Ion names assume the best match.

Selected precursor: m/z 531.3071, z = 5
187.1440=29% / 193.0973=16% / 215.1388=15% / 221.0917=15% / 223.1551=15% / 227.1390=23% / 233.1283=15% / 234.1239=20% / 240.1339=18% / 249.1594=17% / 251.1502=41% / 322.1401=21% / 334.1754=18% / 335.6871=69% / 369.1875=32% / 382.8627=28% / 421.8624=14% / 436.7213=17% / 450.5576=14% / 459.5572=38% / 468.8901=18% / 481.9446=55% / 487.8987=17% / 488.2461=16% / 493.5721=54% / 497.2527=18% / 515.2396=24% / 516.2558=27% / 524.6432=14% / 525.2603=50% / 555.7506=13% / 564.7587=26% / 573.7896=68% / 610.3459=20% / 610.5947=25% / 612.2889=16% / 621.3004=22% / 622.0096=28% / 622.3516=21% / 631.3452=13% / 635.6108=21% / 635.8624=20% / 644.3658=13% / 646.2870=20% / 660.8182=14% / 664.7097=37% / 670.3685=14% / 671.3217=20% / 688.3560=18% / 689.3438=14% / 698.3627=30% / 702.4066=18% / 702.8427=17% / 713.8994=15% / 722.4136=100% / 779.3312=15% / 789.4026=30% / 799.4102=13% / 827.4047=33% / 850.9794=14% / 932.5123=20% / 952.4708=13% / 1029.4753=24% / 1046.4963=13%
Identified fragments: 722.4136 = y13²⁺, 481.9446 = y13³⁺, 524.6432 = y14³⁺ +K, 850.9794 = y15²⁺ +E, 932.5123 = y16²⁺ +Y, 622.0096 = y16³⁺, 664.7097 = y17³⁺ +K, 702.4066 = y18³⁺ +I, 215.1388 = b2 +IT, 713.8994 = y13-NH3²⁺, 187.1440 = a2, 322.1401 = int TGY, 334.1754 = int GYI
Rank 1: ITGYIIKYEKPGSPPREVVPRPR [probable]
PTMs: none | Chemical formula: C122H198N34O32 | Calculated mass: 2651.4911 Da | Precursor mass error: +3.0 ppm | Backbone bonds with an ion: 7 of 22 | Source protein: Fibronectin (FN1, P02751) | Taxon: Homo sapiens | Order not fixed by the main ion series: I1-T2, G3-I5, P11-R23

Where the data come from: The sample was taken from Homo sapiens. Sample conditions: strain: primary adipose-derived stem cells; medium: StemPro E8 serum- and albumin-free medium; time: 24 h preconditioning; method: nanoUPLC C18 reversed phase, Q Exactive Plus, positive mode, label-free. The peptides result from digestion with trypsin. Fragmentation method: HCD.